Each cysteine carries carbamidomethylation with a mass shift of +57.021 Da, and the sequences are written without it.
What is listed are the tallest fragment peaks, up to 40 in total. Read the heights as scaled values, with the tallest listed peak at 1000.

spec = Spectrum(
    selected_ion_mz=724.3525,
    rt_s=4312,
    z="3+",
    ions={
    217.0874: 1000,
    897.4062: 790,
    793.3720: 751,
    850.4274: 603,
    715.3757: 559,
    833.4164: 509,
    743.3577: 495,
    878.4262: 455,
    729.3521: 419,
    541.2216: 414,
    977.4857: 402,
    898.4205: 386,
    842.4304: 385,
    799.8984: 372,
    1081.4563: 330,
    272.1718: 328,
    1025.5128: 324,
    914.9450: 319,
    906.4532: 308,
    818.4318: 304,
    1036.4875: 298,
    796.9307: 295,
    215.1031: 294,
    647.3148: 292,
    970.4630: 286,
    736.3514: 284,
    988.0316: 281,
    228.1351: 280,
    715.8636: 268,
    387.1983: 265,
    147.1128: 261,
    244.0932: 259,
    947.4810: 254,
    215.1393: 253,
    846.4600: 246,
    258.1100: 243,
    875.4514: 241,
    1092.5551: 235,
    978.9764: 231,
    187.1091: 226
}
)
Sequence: VDQETLTEMVKPSIDYM[Oxidation]R 90%
Calculated monoisotopic mass: 2170.0286 Da
Backbone bonds with an ion: 8 of 17
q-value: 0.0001
Protein match: LanC-like protein 2 (LANCL2, A0AAF6DMH4)
Protein's organism: Bos taurus
Observed mass: 2170.036 Da
Explained peaks: 897.4062 = y7; 1025.5128 = y8; 743.3577 = y12^2; 799.8984 = y13^2; 850.4274 = y14^2; 914.9450 = y15^2; 978.9764 = y16^2; 1036.4875 = y17^2; 215.1031 = b2; 833.4164 = y7-64; 970.4630 = y16-17^2; 898.4205 = b8-18; 187.1091 = a2
Likely co-fragmented peptide: SFCSM[Oxidation]AGPNLIAIGSSESAQK (3+), giving 147.1128 = y1; 736.3514 = y7; 793.3720 = y8; 906.4532 = y9; 977.4857 = y10

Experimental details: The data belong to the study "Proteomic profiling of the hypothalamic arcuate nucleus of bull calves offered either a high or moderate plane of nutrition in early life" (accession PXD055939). Sample origin: Bos taurus. The sample: material: hypothalamic arcuate nucleus. Enzyme used for proteolysis: trypsin. Instrument: Q Exactive HF, HCD.